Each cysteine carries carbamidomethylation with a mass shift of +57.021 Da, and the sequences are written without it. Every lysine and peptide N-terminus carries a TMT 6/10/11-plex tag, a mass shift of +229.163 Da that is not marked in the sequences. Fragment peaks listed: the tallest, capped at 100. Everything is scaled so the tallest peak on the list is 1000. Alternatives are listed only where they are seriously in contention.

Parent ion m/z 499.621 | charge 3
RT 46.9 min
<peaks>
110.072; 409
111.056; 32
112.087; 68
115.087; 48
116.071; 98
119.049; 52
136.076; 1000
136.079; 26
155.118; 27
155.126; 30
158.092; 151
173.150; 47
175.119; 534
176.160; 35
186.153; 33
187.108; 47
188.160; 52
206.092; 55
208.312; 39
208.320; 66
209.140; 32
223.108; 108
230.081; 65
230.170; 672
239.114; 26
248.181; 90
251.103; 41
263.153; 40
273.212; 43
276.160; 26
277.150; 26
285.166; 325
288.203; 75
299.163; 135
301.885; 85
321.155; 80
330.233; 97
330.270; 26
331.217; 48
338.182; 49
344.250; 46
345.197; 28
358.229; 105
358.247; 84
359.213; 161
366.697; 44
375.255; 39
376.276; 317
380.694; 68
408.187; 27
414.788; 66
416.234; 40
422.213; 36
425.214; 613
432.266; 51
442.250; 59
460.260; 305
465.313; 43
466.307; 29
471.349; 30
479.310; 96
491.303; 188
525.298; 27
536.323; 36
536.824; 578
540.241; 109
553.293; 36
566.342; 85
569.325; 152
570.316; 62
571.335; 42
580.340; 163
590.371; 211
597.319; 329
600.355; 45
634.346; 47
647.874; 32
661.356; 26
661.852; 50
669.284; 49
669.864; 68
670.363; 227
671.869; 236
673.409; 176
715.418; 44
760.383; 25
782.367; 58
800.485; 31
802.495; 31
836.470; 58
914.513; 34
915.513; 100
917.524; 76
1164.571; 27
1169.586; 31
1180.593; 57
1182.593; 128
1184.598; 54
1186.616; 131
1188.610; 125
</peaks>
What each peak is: 112.087 [imm R-NH3], 136.076 [imm Y], 158.092 [y1-NH3], 175.119 [y1], 230.170 [intact tag], 321.155 [y2-NH3], 330.233 [a1], 338.182 [y2], 358.229 [b1], 358.247 [b2(2+)], 408.187 [y3-NH3], 414.788 [b3(2+)], 425.214 [y3], 479.310 [b4(2+)], 536.824 [b5(2+)], 540.241 [y4], 570.316 [y7(2+)], 571.335 [b6-H2O(2+)], 580.340 [b6(2+)], 669.284 [y5], 715.418 [int(KLED)], 782.367 [y6]
Top candidate: QKLEDSYR
Match confidence: confident
Competing matches: nothing close
Calculated monoisotopic mass: 1495.8400 Da | Explained intensity: 42% | Protein: Spectrin alpha chain, non-erythrocytic 1 (Sptan1, P16546) | Position in protein: 38-45 | Measured neutral mass: 1495.841 Da | Residues whose order the peaks leave open: none

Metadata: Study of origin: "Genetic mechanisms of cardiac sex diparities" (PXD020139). organism=Mus musculus. Sample details: material: heart; mixed conditions: sexes and strains or genotypes in one TMT set; fraction: 3. The peptides result from digestion with trypsin. Instrument: Q Exactive HF (fragmentation by HCD).